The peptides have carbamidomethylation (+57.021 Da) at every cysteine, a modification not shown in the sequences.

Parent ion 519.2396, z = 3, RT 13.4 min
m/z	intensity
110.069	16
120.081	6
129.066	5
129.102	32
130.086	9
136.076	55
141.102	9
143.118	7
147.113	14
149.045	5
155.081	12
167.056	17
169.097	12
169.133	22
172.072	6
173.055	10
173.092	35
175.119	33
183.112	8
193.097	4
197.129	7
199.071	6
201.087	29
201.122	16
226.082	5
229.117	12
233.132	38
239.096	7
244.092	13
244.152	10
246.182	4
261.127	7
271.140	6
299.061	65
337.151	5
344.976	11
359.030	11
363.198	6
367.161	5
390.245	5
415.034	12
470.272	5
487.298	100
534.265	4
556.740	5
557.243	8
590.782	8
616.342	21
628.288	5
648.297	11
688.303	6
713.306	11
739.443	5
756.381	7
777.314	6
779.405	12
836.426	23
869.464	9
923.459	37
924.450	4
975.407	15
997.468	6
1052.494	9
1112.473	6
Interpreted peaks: 487.298: y4, 136.076: imm. Y, 233.132: a2, 923.459: y8, 173.092: internal AE-CO, 175.119: y1, 201.087: internal AE, 836.426: y7, 616.342: y5, 201.122: internal LD-CO, 244.092: internal DGA, 229.117: internal LD, 779.405: y6, 713.306: b8-CH4SO, 648.297: y12²⁺, 244.152: y4²⁺, 173.055: internal DG, 1052.494: y9, 590.782: y11²⁺, 261.127: b2, 197.129: b2-CH4SO, 777.314: b8, 390.245: y3, 470.272: y4-NH3, 129.066: internal GA
Sequence: M(ox)LDGAESGYEPSKR - near certain
PTMs: oxidation on M1 | Theoretical neutral mass: 1554.6984 Da | Error: -0.9 ppm | Intensity explained: 56% | Cleavages seen: 10 of 13 | Protein: DNA ligase (SMACR_05315, A0A8S8ZWK2) | Precursor neutral mass: 1554.697 Da | Residues the ladder does not order: M1-L2, G4-A5, S12-K13

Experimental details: The specimen is from Sordaria macrospora. The proteins had been digested by trypsin.